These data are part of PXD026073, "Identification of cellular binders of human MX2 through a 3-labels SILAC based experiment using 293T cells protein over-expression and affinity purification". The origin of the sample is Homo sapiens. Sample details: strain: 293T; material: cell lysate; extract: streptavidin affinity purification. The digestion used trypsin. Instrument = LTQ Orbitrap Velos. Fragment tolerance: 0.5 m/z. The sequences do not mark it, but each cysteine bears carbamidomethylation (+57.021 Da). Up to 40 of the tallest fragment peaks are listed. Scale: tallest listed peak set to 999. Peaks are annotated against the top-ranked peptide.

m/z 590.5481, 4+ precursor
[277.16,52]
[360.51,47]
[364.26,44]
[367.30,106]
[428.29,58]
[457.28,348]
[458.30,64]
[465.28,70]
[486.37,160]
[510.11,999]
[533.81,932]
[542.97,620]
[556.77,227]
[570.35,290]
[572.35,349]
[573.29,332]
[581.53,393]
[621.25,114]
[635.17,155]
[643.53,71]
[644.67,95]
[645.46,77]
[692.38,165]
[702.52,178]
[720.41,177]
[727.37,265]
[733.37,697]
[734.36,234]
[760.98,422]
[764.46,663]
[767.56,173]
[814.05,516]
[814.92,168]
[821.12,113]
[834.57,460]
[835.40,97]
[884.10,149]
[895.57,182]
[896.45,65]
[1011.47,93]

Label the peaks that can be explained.
457.28 y3 +FER(+6), 570.35 y4 +L, 733.37 y5 +Y, 367.30 y5(2+), 760.98 y13(2+), 834.57 y14(2+) +F, 556.77 y14(3+), 884.10 y15(2+) +V, 465.28 b4, 692.38 b6 +QV, 1011.47 b9 +FGD, 643.53 b11(2+) +HH, 486.37 b13(3+) +GN, 764.46 b14(2+) +A, 510.11 b14(3+), 814.05 b15(2+) +V, 542.97 b15(3+), 895.57 b16(2+) +Y, 727.37 b19(3+) +LFE, 635.17 b17(3+) or b11-NH3(2+), 458.30 y3 M+1, 734.36 y5 M+1

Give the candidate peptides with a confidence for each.
1. HVEVQVFGDHHGNAVYLFER(+6) 99%

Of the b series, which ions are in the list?
b4, b6, b9, b11, b13, b14, b15, b16 and b19.